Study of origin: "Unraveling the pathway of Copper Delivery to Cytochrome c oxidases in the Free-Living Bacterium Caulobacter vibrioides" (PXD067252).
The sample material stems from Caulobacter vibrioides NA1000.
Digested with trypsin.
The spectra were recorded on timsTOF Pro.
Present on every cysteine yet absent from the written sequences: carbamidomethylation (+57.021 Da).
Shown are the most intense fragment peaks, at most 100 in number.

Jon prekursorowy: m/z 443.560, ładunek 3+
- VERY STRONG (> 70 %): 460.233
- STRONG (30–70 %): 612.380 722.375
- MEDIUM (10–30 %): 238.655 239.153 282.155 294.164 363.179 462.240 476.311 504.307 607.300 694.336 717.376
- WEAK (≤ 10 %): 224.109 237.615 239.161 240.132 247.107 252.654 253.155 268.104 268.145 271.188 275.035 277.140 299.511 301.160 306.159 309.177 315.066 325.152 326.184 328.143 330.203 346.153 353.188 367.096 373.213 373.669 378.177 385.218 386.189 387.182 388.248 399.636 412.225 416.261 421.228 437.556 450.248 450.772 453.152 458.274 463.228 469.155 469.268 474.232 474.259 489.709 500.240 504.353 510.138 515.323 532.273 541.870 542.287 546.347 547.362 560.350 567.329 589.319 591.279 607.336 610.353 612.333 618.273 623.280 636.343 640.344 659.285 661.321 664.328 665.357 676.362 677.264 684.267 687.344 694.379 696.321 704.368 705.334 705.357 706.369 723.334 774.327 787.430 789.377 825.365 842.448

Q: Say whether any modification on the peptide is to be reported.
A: Negative.

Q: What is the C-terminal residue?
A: The residue is arginine (R).

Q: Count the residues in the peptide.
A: Peptide length = 11 residues.

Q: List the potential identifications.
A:
- HRPLMSFPGMR (confidence 0.99)

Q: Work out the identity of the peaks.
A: 252.654 is b4²⁺, 277.140 is b2-NH3, 294.164 is b2, 306.159 is y2, 346.153 is y3-NH3, 363.179 is y3, 373.213 is b3-H2O, 437.556 is precursor-H2O³⁺, 460.233 is y4, 476.311 is a4, 504.307 is b4, 607.300 is y5, 694.336 is y6, 694.379 is a6, 704.368 is b6-H2O, 705.357 is b6-NH3, 722.375 is b6, 825.365 is y7

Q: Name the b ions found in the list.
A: b2, b4 and b6.